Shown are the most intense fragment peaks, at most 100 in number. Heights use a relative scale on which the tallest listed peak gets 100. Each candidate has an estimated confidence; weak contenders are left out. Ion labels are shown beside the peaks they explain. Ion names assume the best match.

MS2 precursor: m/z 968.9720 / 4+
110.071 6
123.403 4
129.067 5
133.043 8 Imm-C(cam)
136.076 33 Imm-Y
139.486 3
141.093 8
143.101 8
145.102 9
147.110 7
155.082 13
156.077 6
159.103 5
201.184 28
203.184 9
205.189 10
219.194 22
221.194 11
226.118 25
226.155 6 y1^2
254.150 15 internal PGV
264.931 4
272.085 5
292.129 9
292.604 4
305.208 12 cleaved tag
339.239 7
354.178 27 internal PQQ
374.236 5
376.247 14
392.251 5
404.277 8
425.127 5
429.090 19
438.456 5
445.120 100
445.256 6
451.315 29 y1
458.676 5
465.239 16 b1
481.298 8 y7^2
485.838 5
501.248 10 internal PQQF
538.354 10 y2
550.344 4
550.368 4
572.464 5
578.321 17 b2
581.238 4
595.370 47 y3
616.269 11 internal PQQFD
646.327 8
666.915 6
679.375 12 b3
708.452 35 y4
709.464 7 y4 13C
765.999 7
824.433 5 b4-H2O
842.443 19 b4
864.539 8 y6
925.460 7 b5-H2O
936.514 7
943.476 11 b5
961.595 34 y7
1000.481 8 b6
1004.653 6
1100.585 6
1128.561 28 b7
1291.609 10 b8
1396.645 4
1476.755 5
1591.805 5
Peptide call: (itraq8)-C(cam)ITYTGQYQSDC(cam)LLPQQFDC(cam)EPGVLGSK(itraq8)
Match confidence: 99%
PTMs: an iTRAQ 8-plex tag on the N-terminus, carbamidomethylation on C1, carbamidomethylation on C12, carbamidomethylation on C20 and an iTRAQ 8-plex tag on K28; Mass error: -2.4 ppm; Matched intensity: 49%; Protein match: Tripartite motif-containing protein 26 (Trim26, P62603); Protein positions: 337-364; Precursor neutral mass: 3871.859 Da; Order not shown by the fragments: Q9-E21, G23-V24

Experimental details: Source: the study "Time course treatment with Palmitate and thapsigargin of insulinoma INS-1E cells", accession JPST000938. Origin (species): Rattus rattus. Recorded for this sample: material: INS-1E insulinoma cells; strain: INS-1E. enzyme=trypsin. Data were collected with HCD fragmentation on LTQ Orbitrap Velos.